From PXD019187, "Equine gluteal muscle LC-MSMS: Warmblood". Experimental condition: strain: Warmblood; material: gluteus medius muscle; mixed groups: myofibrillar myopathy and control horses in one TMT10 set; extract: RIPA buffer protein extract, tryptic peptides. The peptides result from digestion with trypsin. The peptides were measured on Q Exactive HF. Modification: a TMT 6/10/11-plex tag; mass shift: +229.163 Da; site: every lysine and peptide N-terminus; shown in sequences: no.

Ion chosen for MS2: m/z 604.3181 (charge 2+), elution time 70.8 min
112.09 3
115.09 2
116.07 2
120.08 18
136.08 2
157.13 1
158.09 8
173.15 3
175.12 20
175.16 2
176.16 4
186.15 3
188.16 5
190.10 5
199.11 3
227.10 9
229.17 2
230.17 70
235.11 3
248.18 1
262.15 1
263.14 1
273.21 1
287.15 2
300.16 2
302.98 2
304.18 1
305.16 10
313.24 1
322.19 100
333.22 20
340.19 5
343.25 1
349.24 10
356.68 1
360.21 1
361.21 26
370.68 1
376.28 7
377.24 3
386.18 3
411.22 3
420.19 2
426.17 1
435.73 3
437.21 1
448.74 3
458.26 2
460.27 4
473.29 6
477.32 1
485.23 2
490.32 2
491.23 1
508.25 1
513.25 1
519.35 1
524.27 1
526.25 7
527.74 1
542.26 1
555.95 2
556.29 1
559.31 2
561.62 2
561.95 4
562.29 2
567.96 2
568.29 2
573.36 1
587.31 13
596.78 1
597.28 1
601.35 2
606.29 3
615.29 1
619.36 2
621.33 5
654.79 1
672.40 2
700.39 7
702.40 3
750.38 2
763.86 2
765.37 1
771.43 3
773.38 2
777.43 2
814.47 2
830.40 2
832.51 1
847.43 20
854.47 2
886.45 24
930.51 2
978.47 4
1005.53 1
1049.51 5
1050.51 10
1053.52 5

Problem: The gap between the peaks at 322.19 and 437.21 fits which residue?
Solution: Here the gap is 115.02, a match for aspartate (D) with its residue mass of 115.03.

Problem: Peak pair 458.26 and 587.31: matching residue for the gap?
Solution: Spacing 129.05 -> glutamate (E), residue mass 129.04.

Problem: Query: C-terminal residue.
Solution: R, arginine.

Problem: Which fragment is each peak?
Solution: 112.09 is immonium R-NH3; 120.08 is immonium F; 158.09 is y1-NH3; 175.12 is y1; 199.11 is internal PE-CO; 227.10 is internal PE; 230.17 is whole tag; 300.16 is internal LAD; 304.18 is y2-H2O; 305.16 is y2-NH3; 322.19 is y2; 333.22 is a1; 340.19 is internal PEL; 361.21 is b1; 411.22 is internal PELA; 420.19 is y3-NH3; 437.21 is y3; 458.26 is b2; 491.23 is y4-NH3; 508.25 is y4; 526.25 is internal PELAD; 559.31 is a3; 587.31 is b3; 621.33 is y5; 672.40 is a4; 700.39 is b4; 750.38 is y6; 771.43 is b5; 830.40 is y7-NH3; 847.43 is y7; 886.45 is b6

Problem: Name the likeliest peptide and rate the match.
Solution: MPELADFR - high

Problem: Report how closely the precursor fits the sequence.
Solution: The calculated m/z is 604.3208, so the error is -4.4 ppm.

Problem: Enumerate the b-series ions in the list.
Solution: b1, b2, b3, b4, b5 and b6.

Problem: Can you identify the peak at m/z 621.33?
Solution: mz=621.33; ion=y5; description=the last 5 residues (LADFR), charge 1+